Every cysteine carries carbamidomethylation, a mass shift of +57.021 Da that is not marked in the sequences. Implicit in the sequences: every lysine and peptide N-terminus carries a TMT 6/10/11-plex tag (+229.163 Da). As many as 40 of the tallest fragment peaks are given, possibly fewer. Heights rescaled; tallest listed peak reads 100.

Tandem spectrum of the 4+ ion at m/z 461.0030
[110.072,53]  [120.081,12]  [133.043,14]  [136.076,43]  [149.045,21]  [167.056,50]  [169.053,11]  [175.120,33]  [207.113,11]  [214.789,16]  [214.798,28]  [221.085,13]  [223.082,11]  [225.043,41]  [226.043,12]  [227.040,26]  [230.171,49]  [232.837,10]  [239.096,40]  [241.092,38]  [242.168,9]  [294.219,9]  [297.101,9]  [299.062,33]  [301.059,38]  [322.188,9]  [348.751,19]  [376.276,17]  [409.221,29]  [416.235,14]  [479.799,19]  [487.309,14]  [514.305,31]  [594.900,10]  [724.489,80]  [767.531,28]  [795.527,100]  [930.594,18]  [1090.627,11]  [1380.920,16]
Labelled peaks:
175.120,y(1) +R
322.188,y(2) +F
409.221,y(3) +S
294.219,b(1)^2 +K
724.489,b(2) +H
242.168,b(2)^3
795.527,b(3) +A
479.799,b(4)^2 +Y
767.531,a(3)
110.072,imm(H)
120.081,imm(F)
133.043,imm(C(cam))
136.076,imm(Y)
230.171,cleaved tag
Likeliest peptide: KHAYCSNLSFR 99%
PTMs: only the fixed ones | Elemental formula: C76[13C]8H131N21[15N]2O21S | Error: +0.5 ppm | Bonds covered: 7 of 10 | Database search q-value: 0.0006 | From protein: Cytokine receptor-like factor 1 (CRLF1, O75462) | Order not fixed by the main ion series: C5-L8

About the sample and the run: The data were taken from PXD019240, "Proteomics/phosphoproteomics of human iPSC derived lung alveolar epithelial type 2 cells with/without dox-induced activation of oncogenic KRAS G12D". Sample species: Homo sapiens. Recorded for this sample: strain: iPSC line with NKX2-1 GFP and SFTPC tdTomato reporters; material: iPSC-derived alveolar epithelial type 2 cells; genotype: doxycycline-inducible KRAS G12D in AAVS1; extract: whole proteome; tmt mix: doxycycline vs vehicle. Proteins were subjected to digestion with trypsin. Acquired on Q Exactive HF-X. Peaks come from MaxQuant's processed lists, in which most multiply charged fragments are given as 1+.